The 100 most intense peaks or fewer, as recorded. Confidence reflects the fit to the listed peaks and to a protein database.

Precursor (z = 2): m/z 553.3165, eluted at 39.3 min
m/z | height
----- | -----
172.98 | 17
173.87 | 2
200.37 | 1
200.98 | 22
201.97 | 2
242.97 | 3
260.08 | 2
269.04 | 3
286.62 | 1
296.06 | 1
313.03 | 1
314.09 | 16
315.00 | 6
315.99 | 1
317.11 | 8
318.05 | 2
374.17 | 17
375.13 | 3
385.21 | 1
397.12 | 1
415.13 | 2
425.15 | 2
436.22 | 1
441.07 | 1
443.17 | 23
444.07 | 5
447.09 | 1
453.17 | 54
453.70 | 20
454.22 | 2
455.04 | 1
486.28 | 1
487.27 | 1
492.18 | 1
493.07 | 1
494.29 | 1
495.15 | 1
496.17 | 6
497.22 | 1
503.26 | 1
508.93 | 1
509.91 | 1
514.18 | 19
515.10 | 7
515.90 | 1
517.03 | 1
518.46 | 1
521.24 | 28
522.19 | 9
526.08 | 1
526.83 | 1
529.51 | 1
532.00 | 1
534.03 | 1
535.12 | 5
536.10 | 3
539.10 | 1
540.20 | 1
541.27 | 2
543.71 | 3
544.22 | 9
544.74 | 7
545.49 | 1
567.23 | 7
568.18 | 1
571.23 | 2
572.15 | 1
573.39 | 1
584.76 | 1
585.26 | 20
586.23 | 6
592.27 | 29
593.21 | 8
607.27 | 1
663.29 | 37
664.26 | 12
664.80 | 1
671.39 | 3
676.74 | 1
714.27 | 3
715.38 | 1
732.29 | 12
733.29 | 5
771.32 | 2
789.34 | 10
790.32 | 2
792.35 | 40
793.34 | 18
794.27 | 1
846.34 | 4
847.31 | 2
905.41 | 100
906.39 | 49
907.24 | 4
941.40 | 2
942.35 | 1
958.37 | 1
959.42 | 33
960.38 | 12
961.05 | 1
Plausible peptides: {"TALVEAFNLK": "near certain, 99%"}
Monoisotopic mass: 1104.6179 Da; Bonds covered: 6 of 9; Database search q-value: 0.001
Fragment assignments:
  172.98 b2
  269.04 b3-NH3
  374.17 y3
  375.13 y3 13C
  496.17 b5-H2O
  497.22 b5-H2O 13C
  514.18 b5
  515.10 b5 13C
  521.24 y4
  522.19 y4 13C
  544.22 parent-H2O²⁺
  567.23 b6-H2O
  568.18 b6-H2O 13C
  585.26 b6
  586.23 b6 13C
  592.27 y5
  593.21 y5 13C
  714.27 b7-H2O
  715.38 b7-H2O 13C
  732.29 b7
  733.29 b7 13C
  846.34 b8
  847.31 b8 13C
  959.42 b9
  960.38 b9 13C

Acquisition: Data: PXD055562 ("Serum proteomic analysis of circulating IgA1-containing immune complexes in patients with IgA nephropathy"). This sample is of Homo sapiens origin. Sample conditions: material: blood serum; extract: monomeric IgA1 fraction. Protease: trypsin. The instrument in this experiment was LTQ Orbitrap Velos. Low-resolution MS/MS; allow 0.5 m/z on fragment masses.